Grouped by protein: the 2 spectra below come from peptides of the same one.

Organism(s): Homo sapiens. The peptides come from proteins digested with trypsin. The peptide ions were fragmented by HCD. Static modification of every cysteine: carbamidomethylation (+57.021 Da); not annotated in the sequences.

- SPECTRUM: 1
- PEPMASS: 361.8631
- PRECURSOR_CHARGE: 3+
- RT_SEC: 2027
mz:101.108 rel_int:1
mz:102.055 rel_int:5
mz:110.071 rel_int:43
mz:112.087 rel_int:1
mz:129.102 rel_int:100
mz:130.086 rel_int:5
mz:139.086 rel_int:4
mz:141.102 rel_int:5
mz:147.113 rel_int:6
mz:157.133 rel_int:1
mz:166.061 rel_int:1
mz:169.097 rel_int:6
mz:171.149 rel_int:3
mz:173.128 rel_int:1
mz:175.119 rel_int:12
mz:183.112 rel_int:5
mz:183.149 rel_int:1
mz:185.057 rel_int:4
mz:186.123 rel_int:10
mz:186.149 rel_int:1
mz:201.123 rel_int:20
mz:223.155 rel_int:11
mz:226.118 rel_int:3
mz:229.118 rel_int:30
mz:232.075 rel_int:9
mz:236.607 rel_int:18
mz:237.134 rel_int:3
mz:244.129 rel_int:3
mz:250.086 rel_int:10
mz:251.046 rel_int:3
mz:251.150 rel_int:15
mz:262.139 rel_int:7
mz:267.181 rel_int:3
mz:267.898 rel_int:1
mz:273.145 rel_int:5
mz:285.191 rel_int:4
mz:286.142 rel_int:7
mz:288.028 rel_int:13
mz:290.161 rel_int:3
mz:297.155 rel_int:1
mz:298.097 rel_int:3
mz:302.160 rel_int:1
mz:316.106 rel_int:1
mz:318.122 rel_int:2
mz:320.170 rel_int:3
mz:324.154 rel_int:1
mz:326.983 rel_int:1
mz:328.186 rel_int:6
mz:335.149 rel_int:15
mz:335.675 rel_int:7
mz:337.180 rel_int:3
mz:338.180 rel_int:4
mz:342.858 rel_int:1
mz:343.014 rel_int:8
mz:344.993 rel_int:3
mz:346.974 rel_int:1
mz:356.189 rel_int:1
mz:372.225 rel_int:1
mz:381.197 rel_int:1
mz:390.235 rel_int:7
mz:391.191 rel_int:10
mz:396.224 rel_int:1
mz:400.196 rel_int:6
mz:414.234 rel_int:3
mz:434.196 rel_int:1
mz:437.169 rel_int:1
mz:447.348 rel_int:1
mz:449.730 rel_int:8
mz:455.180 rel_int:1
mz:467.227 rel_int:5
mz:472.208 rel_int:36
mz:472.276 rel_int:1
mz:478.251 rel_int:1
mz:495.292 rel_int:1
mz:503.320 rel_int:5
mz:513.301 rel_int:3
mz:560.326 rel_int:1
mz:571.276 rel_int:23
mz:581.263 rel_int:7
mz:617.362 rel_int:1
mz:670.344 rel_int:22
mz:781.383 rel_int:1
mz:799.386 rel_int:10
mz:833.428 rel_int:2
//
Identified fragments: [(175.119, "y_1"), (335.149, "y_2"), (472.208, "y_3"), (236.607, "y_3²⁺"), (571.276, "y_4"), (286.142, "y_4²⁺"), (670.344, "y_5"), (335.675, "y_5²⁺"), (799.386, "y_6"), (400.196, "y_6²⁺"), (449.730, "y_7²⁺"), (342.858, "y_8³⁺"), (186.123, "b_2"), (285.191, "b_3"), (414.234, "b_4"), (513.301, "b_5"), (318.122, "y_2-NH3"), (455.180, "y_3-NH3"), (781.383, "y_6-H2O"), (391.191, "y_6-H2O²⁺"), (169.097, "b_2-NH3"), (267.181, "b_3-H2O"), (396.224, "b_4-H2O"), (495.292, "b_5-H2O"), (356.189, "parent-NH3³⁺"), (201.123, "int. VE-CO"), (229.118, "int. VE"), (237.134, "int. VH"), (298.097, "int. HC"), (328.186, "int. VEV"), (101.108, "imm K"), (102.055, "imm E"), (110.071, "imm H"), (112.087, "imm R-NH3")]
Likeliest peptide: GKVEVVHCR [high, 99%]

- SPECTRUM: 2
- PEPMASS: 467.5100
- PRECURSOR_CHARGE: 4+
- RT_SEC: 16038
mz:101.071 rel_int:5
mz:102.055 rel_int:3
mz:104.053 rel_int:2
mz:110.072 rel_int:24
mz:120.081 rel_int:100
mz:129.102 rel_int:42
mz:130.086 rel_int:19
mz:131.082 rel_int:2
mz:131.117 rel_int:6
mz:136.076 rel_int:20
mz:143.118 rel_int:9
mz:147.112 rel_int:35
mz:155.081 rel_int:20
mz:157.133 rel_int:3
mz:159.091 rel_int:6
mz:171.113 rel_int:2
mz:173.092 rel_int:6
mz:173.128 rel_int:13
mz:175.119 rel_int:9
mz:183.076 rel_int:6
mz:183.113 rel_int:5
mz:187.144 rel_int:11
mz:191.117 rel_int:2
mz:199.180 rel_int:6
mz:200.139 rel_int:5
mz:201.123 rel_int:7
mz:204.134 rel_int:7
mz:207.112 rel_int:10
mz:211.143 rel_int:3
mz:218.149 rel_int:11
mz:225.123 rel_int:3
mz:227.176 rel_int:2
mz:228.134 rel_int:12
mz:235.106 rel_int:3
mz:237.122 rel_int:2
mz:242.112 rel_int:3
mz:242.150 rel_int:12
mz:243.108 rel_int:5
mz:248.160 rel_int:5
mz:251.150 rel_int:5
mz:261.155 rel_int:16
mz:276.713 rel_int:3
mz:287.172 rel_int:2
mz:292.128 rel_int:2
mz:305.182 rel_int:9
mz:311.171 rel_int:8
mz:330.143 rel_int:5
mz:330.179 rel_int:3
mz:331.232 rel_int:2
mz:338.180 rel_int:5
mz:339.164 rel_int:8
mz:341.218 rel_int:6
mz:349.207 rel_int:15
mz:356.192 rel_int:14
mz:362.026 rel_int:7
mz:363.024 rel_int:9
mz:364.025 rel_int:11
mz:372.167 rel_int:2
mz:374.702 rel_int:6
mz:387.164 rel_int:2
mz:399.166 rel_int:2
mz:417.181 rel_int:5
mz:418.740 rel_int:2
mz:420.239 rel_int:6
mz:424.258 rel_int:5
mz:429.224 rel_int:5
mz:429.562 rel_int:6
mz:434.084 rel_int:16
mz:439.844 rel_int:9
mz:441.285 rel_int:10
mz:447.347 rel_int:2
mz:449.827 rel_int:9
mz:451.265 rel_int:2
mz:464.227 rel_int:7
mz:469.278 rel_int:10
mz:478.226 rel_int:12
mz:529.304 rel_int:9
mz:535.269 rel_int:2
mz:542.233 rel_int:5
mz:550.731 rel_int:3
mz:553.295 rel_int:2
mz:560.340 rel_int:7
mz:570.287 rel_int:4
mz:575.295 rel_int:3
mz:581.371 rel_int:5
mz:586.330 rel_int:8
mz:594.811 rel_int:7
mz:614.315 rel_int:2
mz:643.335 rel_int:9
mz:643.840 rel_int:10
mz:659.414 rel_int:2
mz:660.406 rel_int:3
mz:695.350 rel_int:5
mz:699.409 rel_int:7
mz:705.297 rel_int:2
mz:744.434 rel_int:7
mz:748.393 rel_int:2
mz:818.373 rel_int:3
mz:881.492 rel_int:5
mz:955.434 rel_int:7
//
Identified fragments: [(147.112, "y_1"), (218.149, "y_2"), (331.232, "y_3"), (581.371, "y_5"), (744.434, "y_6"), (881.492, "y_7"), (594.811, "y_10²⁺"), (643.335, "y_11²⁺"), (429.224, "y_11³⁺"), (242.150, "b_2"), (356.192, "b_4"), (469.278, "b_5"), (129.102, "y_1-H2O"), (130.086, "y_1-NH3"), (200.139, "y_2-H2O"), (201.123, "y_2-NH3"), (225.123, "b_2-NH3"), (338.180, "b_4-H2O"), (339.164, "b_4-NH3"), (451.265, "b_5-H2O"), (553.295, "b_11-H2O²⁺"), (228.134, "int. GGI"), (242.112, "int. PGS"), (243.108, "int. QGG"), (341.218, "int. GGIL"), (542.233, "int. PGSYH"), (705.297, "int. PGSYHY"), (101.071, "imm Q"), (110.072, "imm H"), (136.076, "imm Y"), (429.562, "y_11³⁺ isotope"), (643.840, "y_11²⁺ isotope")]
Likeliest peptide: IQGGILPGSYHYLHIAK [high, 99%]

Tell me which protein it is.
Cilia- and flagella-associated protein 61 (CFAP61, Q8NHU2).

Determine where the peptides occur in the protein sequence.
GKVEVVHCR (9-17), IQGGILPGSYHYLHIAK (1040-1056).

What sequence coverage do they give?
26/1237 residues (2%).